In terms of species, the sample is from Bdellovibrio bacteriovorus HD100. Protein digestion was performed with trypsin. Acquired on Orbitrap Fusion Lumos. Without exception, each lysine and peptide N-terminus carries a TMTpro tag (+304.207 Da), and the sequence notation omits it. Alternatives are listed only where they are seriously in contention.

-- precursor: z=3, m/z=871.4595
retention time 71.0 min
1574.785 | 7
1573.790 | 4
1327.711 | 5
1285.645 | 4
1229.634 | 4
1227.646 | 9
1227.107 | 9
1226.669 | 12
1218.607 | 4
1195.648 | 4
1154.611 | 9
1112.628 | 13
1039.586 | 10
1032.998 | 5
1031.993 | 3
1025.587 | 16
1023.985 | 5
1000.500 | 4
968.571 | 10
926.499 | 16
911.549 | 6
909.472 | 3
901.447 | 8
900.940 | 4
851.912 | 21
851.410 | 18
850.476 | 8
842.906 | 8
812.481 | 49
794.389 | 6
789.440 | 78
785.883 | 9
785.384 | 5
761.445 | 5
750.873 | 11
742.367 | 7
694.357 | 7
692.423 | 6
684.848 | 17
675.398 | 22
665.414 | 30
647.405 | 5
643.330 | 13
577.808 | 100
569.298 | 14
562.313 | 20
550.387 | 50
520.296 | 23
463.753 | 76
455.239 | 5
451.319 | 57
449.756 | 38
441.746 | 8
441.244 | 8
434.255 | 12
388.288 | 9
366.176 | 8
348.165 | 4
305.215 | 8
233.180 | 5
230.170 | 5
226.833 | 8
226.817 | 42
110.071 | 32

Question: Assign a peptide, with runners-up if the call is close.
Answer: EQLNHIDMTNSGGVFDVK
Match probability: 0.99

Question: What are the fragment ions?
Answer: 110.071 is H immonium, 305.215 is intact tag, 366.176 is HID internal, 434.255 is b1, 451.319 is y1, 455.239 is b5-NH3++, 463.753 is b5++, 520.296 is b6++, 550.387 is y2, 562.313 is b2, 569.298 is b7-NH3++, 577.808 is b7++, 643.330 is b8++, 647.405 is a3, 665.414 is y3, 675.398 is b3, 684.848 is b9-H2O++, 742.367 is b10-NH3++, 750.873 is b10++, 761.445 is a4, 785.384 is b11-H2O++, 785.883 is b11-NH3++, 789.440 is b4, 794.389 is b11++, 812.481 is y4, 851.410 is b13++, 851.912 is b13++ 13C, 900.940 is b14++, 901.447 is b14++ 13C, 909.472 is b5-NH3, 911.549 is y5, 926.499 is b5, 968.571 is y6, 1025.587 is y7, 1031.993 is b16++, 1039.586 is b6, 1112.628 is y8, 1154.611 is b7, 1226.669 is y9, 1285.645 is b8, 1327.711 is y10, 1573.790 is y12, 1574.785 is y12 13C

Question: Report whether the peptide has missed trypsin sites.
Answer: No site was missed.

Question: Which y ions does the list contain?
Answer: y1, y2, y3, y4, y5, y6, y7, y8, y9, y10 and y12.